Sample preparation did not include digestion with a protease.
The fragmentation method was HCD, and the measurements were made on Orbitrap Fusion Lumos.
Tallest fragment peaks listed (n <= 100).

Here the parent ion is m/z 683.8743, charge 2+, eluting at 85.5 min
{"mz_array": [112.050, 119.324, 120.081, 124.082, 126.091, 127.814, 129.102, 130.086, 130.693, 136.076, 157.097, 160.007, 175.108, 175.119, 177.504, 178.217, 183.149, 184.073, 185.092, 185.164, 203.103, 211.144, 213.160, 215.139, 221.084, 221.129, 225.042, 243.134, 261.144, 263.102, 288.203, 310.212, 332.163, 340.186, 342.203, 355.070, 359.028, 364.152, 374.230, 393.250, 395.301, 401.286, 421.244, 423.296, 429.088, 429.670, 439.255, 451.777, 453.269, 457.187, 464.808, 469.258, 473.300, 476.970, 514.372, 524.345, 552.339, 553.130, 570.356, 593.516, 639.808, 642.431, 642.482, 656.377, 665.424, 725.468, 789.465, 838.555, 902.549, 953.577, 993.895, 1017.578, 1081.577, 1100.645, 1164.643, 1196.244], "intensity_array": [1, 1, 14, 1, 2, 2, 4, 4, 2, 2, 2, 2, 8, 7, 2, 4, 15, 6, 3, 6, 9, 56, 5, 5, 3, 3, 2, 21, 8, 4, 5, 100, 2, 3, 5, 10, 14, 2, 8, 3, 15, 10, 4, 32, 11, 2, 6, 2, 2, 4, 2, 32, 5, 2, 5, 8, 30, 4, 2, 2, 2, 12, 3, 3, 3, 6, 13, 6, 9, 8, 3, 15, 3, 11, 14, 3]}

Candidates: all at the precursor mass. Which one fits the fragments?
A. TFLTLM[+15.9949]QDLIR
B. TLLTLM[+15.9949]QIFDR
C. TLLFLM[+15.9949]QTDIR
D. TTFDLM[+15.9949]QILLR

D

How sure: 0.99
Annotation: y8+ (1017.578), imm(F) (120.081), y9+ (1164.643), y6+ (789.465), y5+ (642.431), y9-CH4SO+ (1100.645), y3+ (401.286), b2+ (203.103), y7+ (902.549), y8-CH4SO+ (953.577), a2+ (175.108), y1+ (175.119), y6-CH4SO+ (725.468), y7-CH4SO+ (838.555), y2+ (288.203), y4+ (514.372), b2-H2O+ (185.092), y7++ (451.777), b3-H2O+ (332.163)